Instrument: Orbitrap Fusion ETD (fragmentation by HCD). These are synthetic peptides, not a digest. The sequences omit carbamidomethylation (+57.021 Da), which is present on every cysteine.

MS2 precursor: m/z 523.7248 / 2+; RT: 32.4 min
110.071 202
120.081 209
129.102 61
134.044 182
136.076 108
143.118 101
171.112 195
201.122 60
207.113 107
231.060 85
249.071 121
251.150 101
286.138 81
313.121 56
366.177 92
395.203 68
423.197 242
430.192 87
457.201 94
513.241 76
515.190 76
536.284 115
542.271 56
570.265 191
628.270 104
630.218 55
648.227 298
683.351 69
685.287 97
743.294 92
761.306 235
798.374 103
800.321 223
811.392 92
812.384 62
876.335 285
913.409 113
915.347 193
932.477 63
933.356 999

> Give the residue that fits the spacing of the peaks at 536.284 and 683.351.
The spacing comes out at 147.067. That corresponds to phenylalanine (F), residue mass 147.068.

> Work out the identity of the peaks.
134.044 y1
249.071 y2
648.227 y5
761.306 y6
876.335 y7
933.356 y8
171.112 b2
286.138 b3
536.284 b5
683.351 b6
798.374 b7
913.409 b8
457.201 b8^2+
231.060 y2-H2O
630.218 y5-H2O
743.294 y6-H2O
915.347 y8-H2O
143.118 a2
251.150 int IH
366.177 int DIH
423.197 int GDIH
513.241 int DIHF
515.190 int HFDD
110.071 immonium H
120.081 immonium F

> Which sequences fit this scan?
LGDIHFDDD (99%)

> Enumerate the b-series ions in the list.
b2, b3, b5, b6, b7 and b8.

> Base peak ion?
m/z 933.356: y8, the last 8 residues (GDIHFDDD), charge 1+.

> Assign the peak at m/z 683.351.
m/z: 683.351 | Ion: b6 | Description: the first 6 residues (LGDIHF), charge 1+